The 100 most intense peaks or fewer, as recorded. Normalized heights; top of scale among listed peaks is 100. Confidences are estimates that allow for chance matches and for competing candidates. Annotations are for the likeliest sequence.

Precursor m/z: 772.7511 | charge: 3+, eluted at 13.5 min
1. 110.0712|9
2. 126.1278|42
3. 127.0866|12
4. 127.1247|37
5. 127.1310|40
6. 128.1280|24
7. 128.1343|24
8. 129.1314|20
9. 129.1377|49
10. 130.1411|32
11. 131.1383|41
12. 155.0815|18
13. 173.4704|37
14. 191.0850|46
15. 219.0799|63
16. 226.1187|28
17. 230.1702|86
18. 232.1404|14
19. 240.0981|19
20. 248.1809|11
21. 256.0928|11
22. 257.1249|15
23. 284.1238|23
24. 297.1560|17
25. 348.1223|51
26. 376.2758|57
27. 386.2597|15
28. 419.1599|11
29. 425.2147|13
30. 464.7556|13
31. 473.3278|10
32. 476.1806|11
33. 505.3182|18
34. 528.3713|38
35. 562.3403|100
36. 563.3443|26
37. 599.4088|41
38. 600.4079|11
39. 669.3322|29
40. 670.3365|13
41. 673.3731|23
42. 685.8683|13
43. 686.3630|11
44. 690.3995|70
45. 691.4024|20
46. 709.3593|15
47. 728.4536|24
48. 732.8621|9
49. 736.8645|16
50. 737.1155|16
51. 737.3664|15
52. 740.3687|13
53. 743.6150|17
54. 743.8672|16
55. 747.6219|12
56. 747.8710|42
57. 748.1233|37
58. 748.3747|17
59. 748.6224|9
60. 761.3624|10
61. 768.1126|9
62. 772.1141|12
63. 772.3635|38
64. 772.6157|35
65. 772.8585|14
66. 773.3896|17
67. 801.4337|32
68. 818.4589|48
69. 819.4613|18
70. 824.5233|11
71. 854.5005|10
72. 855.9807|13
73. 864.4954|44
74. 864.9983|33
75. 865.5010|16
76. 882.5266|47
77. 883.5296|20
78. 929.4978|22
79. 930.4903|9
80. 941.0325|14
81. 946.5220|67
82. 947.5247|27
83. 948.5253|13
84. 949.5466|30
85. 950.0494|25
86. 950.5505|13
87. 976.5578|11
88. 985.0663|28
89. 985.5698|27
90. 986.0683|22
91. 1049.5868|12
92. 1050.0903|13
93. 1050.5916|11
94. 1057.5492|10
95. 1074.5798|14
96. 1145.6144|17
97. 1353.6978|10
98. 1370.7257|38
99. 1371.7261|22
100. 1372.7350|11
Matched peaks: 376.28 y1 | 505.32 y2 | 562.34 y3 | 690.40 y4 | 818.46 y5 | 1074.58 y7 | 1145.61 y8 | 864.50 y11++ | 949.55 y13++ | 985.07 y14++ | 1049.59 y15++ | 219.08 b2 | 348.12 b3 | 419.16 b4 | 476.18 b5 | 946.52 b7 | 1370.73 b11 | 685.87 b11++ | 673.37 y4-NH3 | 801.43 y5-NH3 | 1057.55 y7-NH3 | 855.98 y11-NH3++ | 941.03 y13-NH3++ | 976.56 y14-NH3++ | 155.08 b2-CH4SO | 284.12 b3-CH4SO | 882.53 b7-CH4SO | 929.50 b7-NH3 | 464.76 b7-H2O++ | 1353.70 b11-NH3 | 191.09 a2 | 226.12 PQ internal | 257.12 QQ internal | 297.16 PQA internal | 425.21 PQAQ internal | 528.37 GIK[TMT6plex] internal | 599.41 AGIK[TMT6plex] internal | 230.17 tag ion | 126.13 reporter | 127.12 reporter | 127.13 reporter | 128.13 reporter | 128.13 reporter | 129.13 reporter | 129.14 reporter | 130.14 reporter | 131.14 reporter | 563.34 y3 M+1 | 600.41 AGIK[TMT6plex] internal M+1 | 691.40 y4 M+1 | 819.46 y5 M+1 | 865.00 y11++ M+1 | 865.50 y11++ M+2 | 883.53 b7-CH4SO M+1 | 947.52 b7 M+1 | 948.53 b7 M+2 | 950.05 y13++ M+1 | 950.55 y13++ M+2 | 985.57 y14++ M+1 | 986.07 y14++ M+2 | 1050.09 y15++ M+1 | 1050.59 y15++ M+2 | 1371.73 b11 M+1 | 1372.74 b11 M+2
Rank 1: M[Oxidation]AEAGIK[TMT6plex]PQAQQQQGEK[TMT6plex], probability 99%
Modified residues: oxidation on M1, a TMT 6/10/11-plex tag on K7 and a TMT 6/10/11-plex tag on K17 | Formula: C92[13C]8H168N26[15N]2O32S | Calculated mass: 2315.2309 Da | Error: +0.2 ppm | Share of listed intensity explained: 75% | Bond coverage: 14 of 16 | From protein: Zinc finger domain-containing protein (CTHT_0018200, G0S2R6) | Position in protein: 284-300 | Species: Chaetomium thermophilum | Neutral mass: 2315.231 Da | Residues the ladder does not order: M1-A2, P8-Q9

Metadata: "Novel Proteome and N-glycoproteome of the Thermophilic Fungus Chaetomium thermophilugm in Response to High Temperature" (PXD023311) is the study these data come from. The sample was obtained from Thermochaetoides thermophila. Sample details: strain: CGMCC 3.17990; material: mycelium; medium: CCM medium; time: 3 days growth; temperature: 30, 50 and 55 °C mixed in one TMT set; fraction: 3. The enzyme used for digestion was trypsin. The mass spectrometer used was Q Exactive Plus, with HCD as the fragmentation method.